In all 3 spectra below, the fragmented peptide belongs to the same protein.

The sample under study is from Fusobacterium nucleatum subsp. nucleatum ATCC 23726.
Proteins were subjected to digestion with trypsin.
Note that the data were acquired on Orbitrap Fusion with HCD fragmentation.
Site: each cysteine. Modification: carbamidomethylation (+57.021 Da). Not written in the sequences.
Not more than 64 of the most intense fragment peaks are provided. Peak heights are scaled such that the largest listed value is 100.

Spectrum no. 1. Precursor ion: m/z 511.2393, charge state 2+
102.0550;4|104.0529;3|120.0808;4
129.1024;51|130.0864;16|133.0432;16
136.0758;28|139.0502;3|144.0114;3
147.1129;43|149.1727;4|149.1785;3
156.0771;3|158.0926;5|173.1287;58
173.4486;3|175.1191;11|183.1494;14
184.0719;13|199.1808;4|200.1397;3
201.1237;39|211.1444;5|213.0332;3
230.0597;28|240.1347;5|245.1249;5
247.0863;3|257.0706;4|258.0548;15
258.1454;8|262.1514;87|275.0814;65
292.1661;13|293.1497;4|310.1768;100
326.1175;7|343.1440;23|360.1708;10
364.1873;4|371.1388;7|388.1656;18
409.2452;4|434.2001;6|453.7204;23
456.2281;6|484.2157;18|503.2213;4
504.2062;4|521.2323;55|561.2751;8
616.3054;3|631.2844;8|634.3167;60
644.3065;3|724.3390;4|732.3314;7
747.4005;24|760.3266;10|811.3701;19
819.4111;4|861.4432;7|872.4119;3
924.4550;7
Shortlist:
1. CNIISGDSR (0.99)
Peak identities: 133.04 a1; 158.09 y1-NH3; 173.13 int(IS-CO); 175.12 y1; 201.12 int(IS); 240.13 int(ISG-H2O); 245.12 y2-NH3; 247.09 a2; 257.07 b2-H2O; 258.05 b2-NH3; 258.15 int(ISG); 262.15 y2; 275.08 b2; 360.17 a3; 371.14 b3-NH3; 388.17 b3; 434.20 y4; 503.22 y5-H2O; 504.21 y5-NH3; 521.23 y5; 616.31 y6-H2O; 634.32 y6; 732.33 a7; 747.40 y7; 760.33 b7; 861.44 y8

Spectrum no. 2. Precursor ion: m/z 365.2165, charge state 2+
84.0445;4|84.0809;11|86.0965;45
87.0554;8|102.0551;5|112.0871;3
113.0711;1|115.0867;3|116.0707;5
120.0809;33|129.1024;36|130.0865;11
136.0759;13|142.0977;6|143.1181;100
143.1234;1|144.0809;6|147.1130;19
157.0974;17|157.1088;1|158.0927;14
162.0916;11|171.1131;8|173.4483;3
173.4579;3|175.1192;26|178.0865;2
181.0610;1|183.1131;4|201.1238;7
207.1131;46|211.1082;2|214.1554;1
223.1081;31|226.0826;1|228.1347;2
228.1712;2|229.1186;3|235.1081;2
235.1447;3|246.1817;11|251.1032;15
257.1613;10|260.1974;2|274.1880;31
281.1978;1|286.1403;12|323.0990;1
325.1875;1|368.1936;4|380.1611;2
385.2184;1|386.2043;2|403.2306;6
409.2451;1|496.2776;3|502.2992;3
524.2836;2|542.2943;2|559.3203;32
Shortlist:
1. GIGVEVR (0.99)
Peak identities: 84.04 imm. E-H2O; 86.10 imm. L/I; 102.06 imm. E; 112.09 imm. R-NH3; 129.10 int(GV-CO); 143.12 a2; 157.10 int(GV); 157.11 y1-H2O; 158.09 y1-NH3; 171.11 b2; 175.12 y1; 201.12 int(VE-CO); 211.11 int(VE-H2O); 228.13 b3; 229.12 int(VE); 257.16 y2-NH3; 274.19 y2; 286.14 int(GVE); 385.22 y3-H2O; 386.20 y3-NH3; 403.23 y3; 502.30 y4; 542.29 y5-NH3; 559.32 y5

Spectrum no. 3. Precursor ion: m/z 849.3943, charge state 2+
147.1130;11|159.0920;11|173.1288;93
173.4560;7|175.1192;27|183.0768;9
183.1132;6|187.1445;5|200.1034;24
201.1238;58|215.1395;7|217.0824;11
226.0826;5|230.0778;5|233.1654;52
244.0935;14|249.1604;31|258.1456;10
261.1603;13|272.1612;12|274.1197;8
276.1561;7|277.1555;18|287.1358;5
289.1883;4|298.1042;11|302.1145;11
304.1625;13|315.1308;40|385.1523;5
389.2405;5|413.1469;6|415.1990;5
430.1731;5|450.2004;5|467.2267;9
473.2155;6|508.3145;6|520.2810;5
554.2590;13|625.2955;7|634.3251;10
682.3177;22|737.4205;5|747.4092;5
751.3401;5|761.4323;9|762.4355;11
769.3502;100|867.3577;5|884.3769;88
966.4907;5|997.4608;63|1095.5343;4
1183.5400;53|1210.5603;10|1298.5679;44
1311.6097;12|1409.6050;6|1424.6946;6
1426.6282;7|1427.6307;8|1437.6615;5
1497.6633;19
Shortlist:
1. TVAQDWLDSGASYER (0.99)
Peak identities: 159.09 imm. W; 173.13 a2; 175.12 y1; 183.11 b2-H2O; 200.10 int(AQ); 201.12 b2; 244.09 int(QD); 272.16 b3; 274.12 int(DW-CO); 287.14 y2-NH3; 302.11 int(DW); 304.16 y2; 315.13 int(AQD); 415.20 int(DWL); 430.17 int(QDW); 450.20 y3-NH3; 467.23 y3; 554.26 y4; 625.30 y5; 682.32 y6; 751.34 y7-H2O; 769.35 y7; 867.36 y8-NH3; 884.38 y8; 997.46 y9; 1183.54 y10; 1298.57 y11; 1409.61 y12-NH3; 1426.63 y12; 1427.63 y12 isotope; 1497.66 y13
Probably mixed in: FITDTDEQINMIEK/2 at m/z 848.91, with 147.11 y1; 261.16 b2; 276.16 y2; 389.24 y3; 520.28 y4; 634.33 y5; 747.41 y6

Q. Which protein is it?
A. Ribonuclease H1 N-terminal domain-containing protein (HMPREF0397_0074, D5RA39).

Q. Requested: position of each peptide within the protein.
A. TVAQDWLDSGASYER (43-57), GIGVEVR (82-88), CNIISGDSR (151-159).

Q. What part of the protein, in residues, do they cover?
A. Out of 216 residues, 31; that is 14%.